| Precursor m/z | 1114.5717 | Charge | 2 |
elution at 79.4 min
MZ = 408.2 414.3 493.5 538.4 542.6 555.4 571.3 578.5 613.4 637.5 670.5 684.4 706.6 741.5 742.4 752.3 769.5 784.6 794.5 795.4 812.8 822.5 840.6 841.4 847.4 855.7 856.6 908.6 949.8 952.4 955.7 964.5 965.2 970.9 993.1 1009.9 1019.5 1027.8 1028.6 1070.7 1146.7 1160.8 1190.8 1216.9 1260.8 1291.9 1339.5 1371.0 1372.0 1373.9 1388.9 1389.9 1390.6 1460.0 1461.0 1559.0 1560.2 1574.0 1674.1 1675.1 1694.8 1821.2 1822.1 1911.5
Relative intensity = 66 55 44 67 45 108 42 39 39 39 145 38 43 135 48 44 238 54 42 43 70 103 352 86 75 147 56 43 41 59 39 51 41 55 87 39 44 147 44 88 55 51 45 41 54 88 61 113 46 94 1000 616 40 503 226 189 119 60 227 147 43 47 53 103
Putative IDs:
1. GVNHFDVAPTYGDAELKLGPK (firm, 99%)
Chemical formula: C101H154N26O31 | Mass error: +0.7 ppm | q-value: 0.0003 | Precursor neutral mass: 2227.129 Da
Peak labels:
414.3,y4
542.6,y5 +K
784.6,y7 +EL
855.7,y8 +A
1027.8,y10 +GD
1190.8,y11 +Y
1291.9,y12 +T
1388.9,y13 +P
1460.0,y14 +A
1559.0,y15 +V
1674.1,y16 +D
1821.2,y17 +F
408.2,b4
555.4,b5 +F
670.5,b6 +D
769.5,b7 +V
840.6,b8 +A
1373.9,b13
1574.0,b15 +AE
993.1,b19++
1009.9,y10-H2O
1371.0,y13-H2O
538.4,b5-NH3
822.5,b8-H2O
741.5,a7
841.4,b8 iso1
856.6,y8 iso1
1028.6,y10 iso1
1372.0,y13-H2O iso1
1389.9,y13 iso1
1461.0,y14 iso1
1675.1,y16 iso1
1822.1,y17 iso1

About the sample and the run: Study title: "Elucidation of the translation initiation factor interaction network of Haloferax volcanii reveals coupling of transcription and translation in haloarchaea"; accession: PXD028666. Source species: Haloferax volcanii. Sample details: material: cytoplasmic extract, nickel affinity eluate; extract: His6-tag co-affinity isolation, tryptic digest. Protease: trypsin. Instrument = LTQ Orbitrap Velos; fragmentation = CID. Fragments were measured at unit resolution, so match them within 0.5 m/z.